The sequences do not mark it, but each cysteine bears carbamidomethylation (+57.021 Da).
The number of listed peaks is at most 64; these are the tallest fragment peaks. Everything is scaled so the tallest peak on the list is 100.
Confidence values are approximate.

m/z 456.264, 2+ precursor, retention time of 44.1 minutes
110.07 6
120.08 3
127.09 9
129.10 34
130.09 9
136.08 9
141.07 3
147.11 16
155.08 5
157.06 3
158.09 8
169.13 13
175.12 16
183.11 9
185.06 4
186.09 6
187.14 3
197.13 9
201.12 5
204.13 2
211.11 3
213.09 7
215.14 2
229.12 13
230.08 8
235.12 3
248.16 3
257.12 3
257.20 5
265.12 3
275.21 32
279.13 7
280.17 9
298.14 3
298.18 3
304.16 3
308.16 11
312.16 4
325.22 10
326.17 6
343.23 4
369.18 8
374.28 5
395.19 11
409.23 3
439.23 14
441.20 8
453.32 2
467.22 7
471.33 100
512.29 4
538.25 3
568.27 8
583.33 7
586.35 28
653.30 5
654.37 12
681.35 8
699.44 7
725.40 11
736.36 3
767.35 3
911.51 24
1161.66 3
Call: (pyro)-QTLDPVKK (firm, 99%)
Chemical formula: C41H70N10O13; Monoisotopic mass: 910.5124 Da; Intensity explained: 49%; From protein: Uncharacterized protein (g.27094, A0A1B6F5Q6); Precursor neutral mass: 910.513 Da; Order not fixed by the main ion series: Q1-T2
Fragment matches: 129.10 y1-H2O, 130.09 y1-NH3, 147.11 y1, 213.09 b2, 257.20 y2-H2O, 275.21 y2, 298.18 a3, 308.16 b3-H2O, 312.16 int DPV, 325.22 int PVK, 326.17 b3, 374.28 y3, 441.20 b4, 453.32 y4-H2O, 471.33 y4, 538.25 b5, 586.35 y5, 699.44 y6

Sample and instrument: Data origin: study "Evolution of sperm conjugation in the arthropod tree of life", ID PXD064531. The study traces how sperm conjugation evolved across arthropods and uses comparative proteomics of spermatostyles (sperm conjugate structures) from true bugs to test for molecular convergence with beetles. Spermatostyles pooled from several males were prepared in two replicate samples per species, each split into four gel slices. Sample conditions: organism: Cuerna striata; material: spermatostyles (pooled from several males); extract: SDS-PAGE gel slice, in-gel tryptic digest; fraction: gel slice 2. Proteolysis was carried out with trypsin. The measurements were made on Orbitrap Fusion Lumos.